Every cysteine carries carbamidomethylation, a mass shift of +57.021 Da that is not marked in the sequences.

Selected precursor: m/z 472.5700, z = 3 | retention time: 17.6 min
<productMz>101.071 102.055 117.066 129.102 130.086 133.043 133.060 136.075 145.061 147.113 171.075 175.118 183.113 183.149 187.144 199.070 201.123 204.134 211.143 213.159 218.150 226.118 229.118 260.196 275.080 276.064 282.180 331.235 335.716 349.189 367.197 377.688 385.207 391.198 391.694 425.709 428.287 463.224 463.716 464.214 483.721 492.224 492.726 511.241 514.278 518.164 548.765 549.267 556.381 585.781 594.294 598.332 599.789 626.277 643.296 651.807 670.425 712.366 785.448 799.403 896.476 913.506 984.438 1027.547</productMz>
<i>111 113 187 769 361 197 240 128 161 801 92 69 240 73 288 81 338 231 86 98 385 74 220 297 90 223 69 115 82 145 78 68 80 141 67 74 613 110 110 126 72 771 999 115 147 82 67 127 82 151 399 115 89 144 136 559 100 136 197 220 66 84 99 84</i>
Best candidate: LDCNQDNKPLAK 0.99
Mods: only the fixed ones
Formula: C58H98N18O21S
Precursor mass error: +0.5 ppm
Cleavages seen: 11 of 11
Source protein: Thioredoxin domain-containing protein (AXG93_723s1100, A0A176VBH9)
Position in protein: 153-164
Species: Marchantia polymorpha
Measured neutral mass: 1414.688 Da
Order taken from the database: none
Peak annotations:
101.071	immonium Q
129.102	y1-H2O+
130.086	y1-NH3+
133.043	immonium C(cam)
147.113	y1+
201.123	a2+
218.150	y2+
229.118	b2+
282.180	internal PLA
331.235	y3+
335.716	y6++
428.287	y4+
514.278	y9++
518.164	internal DCNQ
556.381	y5+
585.781	y10-NH3++
594.294	y10++
643.296	y11-NH3++
651.807	y11++
670.425	y6+
785.448	y7+
896.476	y8-NH3+
913.506	y8+
1027.547	y9+

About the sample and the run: The sample material stems from Marchantia polymorpha. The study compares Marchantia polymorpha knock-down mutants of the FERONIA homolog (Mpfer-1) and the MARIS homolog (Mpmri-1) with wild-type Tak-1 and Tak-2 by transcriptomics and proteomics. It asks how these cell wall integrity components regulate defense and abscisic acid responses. Recorded for this sample: run type: fraction series; material: thallus with rhizoids; pooled conditions: Tak-1, Tak-2, Mpfer-1, Mpmri-1; extract: strong cation exchange fractionation; fraction: SCX fraction 5. Cleavage enzyme: trypsin. The mass spectrometer used was Q Exactive Plus, with HCD as the fragmentation method.